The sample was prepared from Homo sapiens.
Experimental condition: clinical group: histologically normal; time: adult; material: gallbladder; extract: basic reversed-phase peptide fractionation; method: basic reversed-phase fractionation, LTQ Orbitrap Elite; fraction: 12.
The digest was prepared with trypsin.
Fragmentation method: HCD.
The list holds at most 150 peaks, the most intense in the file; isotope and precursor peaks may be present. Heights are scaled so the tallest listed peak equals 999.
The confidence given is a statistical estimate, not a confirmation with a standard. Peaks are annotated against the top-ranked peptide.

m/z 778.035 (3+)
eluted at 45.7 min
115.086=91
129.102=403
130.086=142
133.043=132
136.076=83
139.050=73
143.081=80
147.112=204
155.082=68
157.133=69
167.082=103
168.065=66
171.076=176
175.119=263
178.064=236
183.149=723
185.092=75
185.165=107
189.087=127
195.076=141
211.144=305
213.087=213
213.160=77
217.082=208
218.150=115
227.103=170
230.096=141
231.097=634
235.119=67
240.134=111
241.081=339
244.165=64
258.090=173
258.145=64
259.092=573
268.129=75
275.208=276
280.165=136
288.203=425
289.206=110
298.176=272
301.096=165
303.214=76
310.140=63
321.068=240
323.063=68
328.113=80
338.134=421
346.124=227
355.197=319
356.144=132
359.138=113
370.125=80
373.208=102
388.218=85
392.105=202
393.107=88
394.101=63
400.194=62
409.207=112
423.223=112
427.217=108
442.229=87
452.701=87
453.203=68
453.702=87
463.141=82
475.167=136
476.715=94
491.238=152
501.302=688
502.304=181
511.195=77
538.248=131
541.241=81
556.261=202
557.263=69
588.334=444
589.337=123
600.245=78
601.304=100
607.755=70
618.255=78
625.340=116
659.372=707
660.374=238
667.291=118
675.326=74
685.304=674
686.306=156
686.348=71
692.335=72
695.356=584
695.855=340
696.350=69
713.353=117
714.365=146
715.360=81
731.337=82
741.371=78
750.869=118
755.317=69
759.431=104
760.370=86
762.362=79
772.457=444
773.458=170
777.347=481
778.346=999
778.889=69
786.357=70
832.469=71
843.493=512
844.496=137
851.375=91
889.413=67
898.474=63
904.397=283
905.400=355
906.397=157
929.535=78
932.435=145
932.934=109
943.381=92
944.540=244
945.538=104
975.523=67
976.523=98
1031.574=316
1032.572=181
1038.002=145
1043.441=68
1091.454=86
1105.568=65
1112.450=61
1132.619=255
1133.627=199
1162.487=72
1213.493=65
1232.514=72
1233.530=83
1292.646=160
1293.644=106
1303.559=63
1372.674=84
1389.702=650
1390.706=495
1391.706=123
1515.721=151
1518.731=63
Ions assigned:
* 147.112 = y1 +K
* 275.208 = y2 +K
* 501.302 = y4 +PE
* 588.334 = y5 +S
* 659.372 = y6 +A
* 772.457 = y7 +I
* 843.493 = y8 +A
* 944.540 = y9 +T
* 1031.574 = y10 +S
* 1132.619 = y11 +T
* 1292.646 = y12 +C[Carbamidomethyl]
* 1389.702 = y13 +P
* 695.356 = y13++
* 932.435 = y17++
* 259.092 = b2 +EE
* 356.144 = b3 +P
* 556.261 = b5 +LS
* 685.304 = b6 +E
* 943.381 = b8 +EE
* 129.102 = y1-H2O
* 130.086 = y1-NH3
* 1372.674 = y13-NH3
* 686.348 = y13-H2O++
* 750.869 = y14-H2O++
* 241.081 = b2-H2O
* 338.134 = b3-H2O
* 538.248 = b5-H2O
* 667.291 = b6-H2O
* 231.097 = a2
* 167.082 = internal SP-H2O
* 171.076 = internal TS-H2O
* 183.149 = internal PL-CO
* 185.092 = internal SP
* 189.087 = internal TS
* 211.144 = internal PL
* 217.082 = internal SE
* 227.103 = internal EP
* 230.096 = internal PC[Carbamidomethyl]-CO
* 240.134 = internal EK-H2O
* 258.090 = internal PC[Carbamidomethyl]
* 258.145 = internal EK
* 280.165 = internal PLS-H2O
* 298.176 = internal PLS
* 328.113 = internal SEE-H2O
* 346.124 = internal SEE
* 355.197 = internal PEK
* 359.138 = internal PC[Carbamidomethyl]T
* 373.208 = internal STAI
* 427.217 = internal EPLS
* 442.229 = internal SPEK
* 475.167 = internal SEEE
* 618.255 = internal PC[Carbamidomethyl]TSTA
* 133.043 = imm C(cam)
* 502.304 = y4 isotope
* 557.263 = b5 isotope
* 589.337 = y5 isotope
* 660.374 = y6 isotope
* 686.306 = b6 isotope
* 695.855 = y13++ isotope
* 773.458 = y7 isotope
* 844.496 = y8 isotope
* 932.934 = y17++ isotope
* 945.538 = y9 isotope
* 1032.572 = y10 isotope
* 1133.627 = y11 isotope
* 1293.644 = y12 isotope
* 1390.706 = y13 isotope
* 1391.706 = y13 2nd isotope
Proposed peptide: EEPLSEEEPC[Carbamidomethyl]TSTAIASPEKK
Confidence: 99%
Chemical formula: C97H158N24O40S
Theoretical neutral mass: 2331.0788 Da
Bond coverage: 17 of 20
Protein match: Nucleolar protein 58 (NOP58, Q9Y2X3)
Location: 498-518
Taxon: Homo sapiens
Neutral mass: 2331.083 Da
Residues the ladder does not order: P18-E19